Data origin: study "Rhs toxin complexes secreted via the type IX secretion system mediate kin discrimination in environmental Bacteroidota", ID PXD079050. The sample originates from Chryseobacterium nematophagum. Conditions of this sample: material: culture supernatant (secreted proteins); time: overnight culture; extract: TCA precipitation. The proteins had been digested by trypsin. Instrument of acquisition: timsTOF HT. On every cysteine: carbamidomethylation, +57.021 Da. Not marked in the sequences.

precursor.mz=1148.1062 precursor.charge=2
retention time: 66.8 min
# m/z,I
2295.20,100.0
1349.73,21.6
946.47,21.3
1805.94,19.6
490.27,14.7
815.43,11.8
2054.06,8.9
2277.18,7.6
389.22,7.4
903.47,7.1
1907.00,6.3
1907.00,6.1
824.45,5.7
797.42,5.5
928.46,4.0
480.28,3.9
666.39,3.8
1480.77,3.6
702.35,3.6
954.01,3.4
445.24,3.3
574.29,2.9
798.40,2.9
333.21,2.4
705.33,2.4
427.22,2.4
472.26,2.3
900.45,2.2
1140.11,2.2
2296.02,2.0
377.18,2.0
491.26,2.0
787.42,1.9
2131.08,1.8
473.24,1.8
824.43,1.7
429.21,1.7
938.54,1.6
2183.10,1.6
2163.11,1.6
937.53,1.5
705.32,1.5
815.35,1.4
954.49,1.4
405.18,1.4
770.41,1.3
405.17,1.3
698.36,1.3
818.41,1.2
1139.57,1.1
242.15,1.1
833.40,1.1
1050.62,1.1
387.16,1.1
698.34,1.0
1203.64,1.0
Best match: IQFTPDLMPSDILGTSVFSVK [confident]
Elemental formula: C105H167N23O32S | Calculated monoisotopic mass: 2294.1868 Da | Precursor error: +4.8 ppm | Share of listed intensity explained: 84% | Bonds covered: 12 of 20 | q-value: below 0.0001 | Neutral mass: 2294.198 Da
Assignments: 242.15 (b2), 333.21 (y3), 377.18 (QFT internal), 389.22 (b3), 427.22 (TPDL internal), 429.21 (LMPS internal), 472.26 (b4-H2O), 473.24 (b4-NH3), 480.28 (y4), 490.27 (b4), 666.39 (y6), 702.35 (b6), 797.42 (y15^2+), 798.40 (b7-NH3), 815.43 (b7), 824.45 (y8), 903.47 (y17^2+), 928.46 (b8-H2O), 937.53 (y9), 938.54 (y9 M+1), 946.47 (b8), 954.01 (y18^2+), 1050.62 (y10), 1139.57 (parent-NH3^2+), 1349.73 (y13), 1480.77 (y14), 1805.94 (y17), 1907.00 (y18), 2054.06 (y19), 2131.08 (b20-H2O), 2295.20 (parent)